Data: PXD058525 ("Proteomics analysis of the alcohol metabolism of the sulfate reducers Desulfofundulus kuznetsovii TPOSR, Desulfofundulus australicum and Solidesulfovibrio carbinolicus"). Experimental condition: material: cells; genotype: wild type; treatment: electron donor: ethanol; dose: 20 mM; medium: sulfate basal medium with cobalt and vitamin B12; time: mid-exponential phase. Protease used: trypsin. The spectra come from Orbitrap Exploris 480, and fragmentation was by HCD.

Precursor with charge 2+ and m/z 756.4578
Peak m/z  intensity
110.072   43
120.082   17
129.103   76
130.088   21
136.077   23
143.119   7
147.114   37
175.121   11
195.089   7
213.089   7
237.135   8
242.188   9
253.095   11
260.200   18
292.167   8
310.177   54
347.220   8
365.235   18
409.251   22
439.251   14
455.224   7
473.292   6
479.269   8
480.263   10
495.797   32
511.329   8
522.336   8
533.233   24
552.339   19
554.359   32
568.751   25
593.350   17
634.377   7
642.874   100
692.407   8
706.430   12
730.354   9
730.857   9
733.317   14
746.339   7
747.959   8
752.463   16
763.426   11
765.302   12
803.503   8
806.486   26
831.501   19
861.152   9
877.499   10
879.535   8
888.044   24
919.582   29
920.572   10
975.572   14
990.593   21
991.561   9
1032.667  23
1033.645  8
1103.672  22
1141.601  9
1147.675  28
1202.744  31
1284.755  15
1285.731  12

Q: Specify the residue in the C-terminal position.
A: Residue: lysine (K).

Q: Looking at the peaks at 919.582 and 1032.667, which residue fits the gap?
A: With a residue mass of 113.084, leucine or isoleucine (L/I) matches the gap of 113.085.

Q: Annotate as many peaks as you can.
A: 110.072 is imm. H, 129.103 is y1-H2O+, 130.088 is y1-NH3+, 136.077 is imm. Y, 147.114 is y1+, 253.095 is internal-HD, 292.167 is y2-H2O+, 310.177 is y2+, 347.220 is b3-H2O+, 365.235 is b3+, 409.251 is y3+, 439.251 is b8++, 479.269 is internal-HDIL, 480.263 is b4+, 495.797 is b9++, 522.336 is y4+, 552.339 is b10++, 593.350 is b5+, 634.377 is y11-NH3++, 642.874 is y11++, 692.407 is y12++, 706.430 is b6+, 747.959 is parent-NH3++, 806.486 is y7+, 877.499 is b8+, 919.582 is y8+, 990.593 is b9+, 1032.667 is y9+, 1103.672 is b10+, 1147.675 is y10+, 1202.744 is b11+, 1284.755 is y11+

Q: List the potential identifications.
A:
  KVHDILGNLLVYK, 99%

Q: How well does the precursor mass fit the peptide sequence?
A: The theoretical value, m/z 756.4509, yields a relative error of +9.2 ppm.

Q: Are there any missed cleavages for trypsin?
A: The enzyme failed to cut after K1, giving a count of 1.

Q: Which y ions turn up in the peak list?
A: y1, y2, y3, y4, y7, y8, y9, y10, y11 and y12.

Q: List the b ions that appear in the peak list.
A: b3, b4, b5, b6, b8, b9, b10 and b11.